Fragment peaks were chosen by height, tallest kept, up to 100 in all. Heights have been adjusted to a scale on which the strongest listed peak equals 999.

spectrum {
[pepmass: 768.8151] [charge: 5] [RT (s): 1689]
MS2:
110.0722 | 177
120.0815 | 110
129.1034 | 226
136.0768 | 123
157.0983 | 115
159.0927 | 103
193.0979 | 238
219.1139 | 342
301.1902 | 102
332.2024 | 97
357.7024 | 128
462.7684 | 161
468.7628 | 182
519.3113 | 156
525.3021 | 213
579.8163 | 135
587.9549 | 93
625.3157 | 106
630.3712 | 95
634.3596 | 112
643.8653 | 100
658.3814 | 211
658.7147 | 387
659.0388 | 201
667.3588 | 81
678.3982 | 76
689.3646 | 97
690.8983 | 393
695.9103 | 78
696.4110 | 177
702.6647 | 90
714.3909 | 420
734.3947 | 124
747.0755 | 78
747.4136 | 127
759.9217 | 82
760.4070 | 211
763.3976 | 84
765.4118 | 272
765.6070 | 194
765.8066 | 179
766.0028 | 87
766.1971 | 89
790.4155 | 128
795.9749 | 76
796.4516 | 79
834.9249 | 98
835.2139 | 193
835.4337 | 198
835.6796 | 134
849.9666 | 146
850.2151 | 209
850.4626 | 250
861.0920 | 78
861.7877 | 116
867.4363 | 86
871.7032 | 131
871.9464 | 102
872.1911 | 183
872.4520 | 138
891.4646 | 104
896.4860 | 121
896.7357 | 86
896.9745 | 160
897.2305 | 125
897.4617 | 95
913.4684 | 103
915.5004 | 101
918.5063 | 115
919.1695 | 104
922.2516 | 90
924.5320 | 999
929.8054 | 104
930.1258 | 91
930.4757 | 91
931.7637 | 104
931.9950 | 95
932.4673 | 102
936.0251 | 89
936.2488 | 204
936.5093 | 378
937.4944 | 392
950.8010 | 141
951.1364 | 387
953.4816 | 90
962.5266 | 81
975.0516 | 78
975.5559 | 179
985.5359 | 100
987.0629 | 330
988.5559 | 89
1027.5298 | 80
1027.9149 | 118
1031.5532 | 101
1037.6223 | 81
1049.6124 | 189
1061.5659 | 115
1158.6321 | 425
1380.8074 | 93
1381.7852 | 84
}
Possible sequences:
1. VGTWSQTPVKSSYGYHIILVEAHKPAVTPDFNAVK: 60%
Neutral mass: 3839.039 Da
Fragment assignments: y7 (790.4155) | y8 (891.4646) | y10 (1061.5659) | y11 (1158.6321) | y11^2 (579.8163) | y12^2 (643.8653) | y17^2 (918.5063) | y18^2 (975.0516) | b2 (157.0983) | a2 (129.1034) | p-NH3^5 (765.4118) | immonium H (110.0722) | immonium F (120.0815) | immonium Y (136.0768) | immonium W (159.0927) | p-NH3^5 13C (765.6070) | p-NH3^5 13C2 (765.8066) | p-NH3^5 13C3 (766.0028) | y18^2 13C (975.5559)
Likely interfering peptide: FALPLEKDAPGKIPLPQGVSAR (3+, m/z 768.78): b2 (219.1139) | b3 (332.2024) | y7 (714.3909) | y9 (924.5320) | y10 (1037.6223) | b13 (1380.8074)

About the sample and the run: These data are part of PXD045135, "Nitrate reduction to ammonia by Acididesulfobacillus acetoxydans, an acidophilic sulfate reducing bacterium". The sample under study is from Acididesulfobacillus acetoxydans. Conditions of this sample: strain: DSM 29876; material: cells; medium: anoxic basal medium with glycerol and yeast extract; time: mid-exponential phase; treatment: sulfate as electron acceptor (20 mM sulfate). The digesting enzyme was trypsin. Recorded with HCD fragmentation (instrument: Orbitrap Exploris 480).